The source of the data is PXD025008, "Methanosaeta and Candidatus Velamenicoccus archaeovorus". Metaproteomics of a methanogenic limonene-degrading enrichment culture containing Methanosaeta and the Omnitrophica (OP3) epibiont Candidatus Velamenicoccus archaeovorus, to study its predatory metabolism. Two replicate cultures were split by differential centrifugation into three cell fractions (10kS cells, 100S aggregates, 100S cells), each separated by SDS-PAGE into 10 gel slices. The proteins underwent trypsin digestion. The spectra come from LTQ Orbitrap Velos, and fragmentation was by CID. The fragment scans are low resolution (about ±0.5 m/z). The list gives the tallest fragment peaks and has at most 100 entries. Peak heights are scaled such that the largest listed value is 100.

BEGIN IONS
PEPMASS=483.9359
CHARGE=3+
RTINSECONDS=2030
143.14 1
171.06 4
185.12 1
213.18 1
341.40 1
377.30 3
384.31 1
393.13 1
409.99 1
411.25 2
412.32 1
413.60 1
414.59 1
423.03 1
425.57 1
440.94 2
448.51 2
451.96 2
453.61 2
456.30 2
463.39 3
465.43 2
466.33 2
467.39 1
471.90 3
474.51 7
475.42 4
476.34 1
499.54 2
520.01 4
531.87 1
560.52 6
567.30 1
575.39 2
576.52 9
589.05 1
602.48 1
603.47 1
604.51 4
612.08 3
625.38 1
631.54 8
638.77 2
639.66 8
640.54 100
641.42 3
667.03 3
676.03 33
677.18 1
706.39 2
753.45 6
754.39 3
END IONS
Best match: VAGALLVVYDHHR, secure, 99%
PTMs: none
Formula: C66H104N20O17
Monoisotopic mass: 1448.7888 Da
Bond coverage: 6 of 12
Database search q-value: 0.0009
Neutral mass: 1448.786 Da
Interpreted peaks: 463.39 [y7^2], 520.01 [y8^2], 576.52 [y9^2], 612.08 [y10^2], 640.54 [y11^2], 676.03 [y12^2], 171.06 [b2], 631.54 [y11-18^2]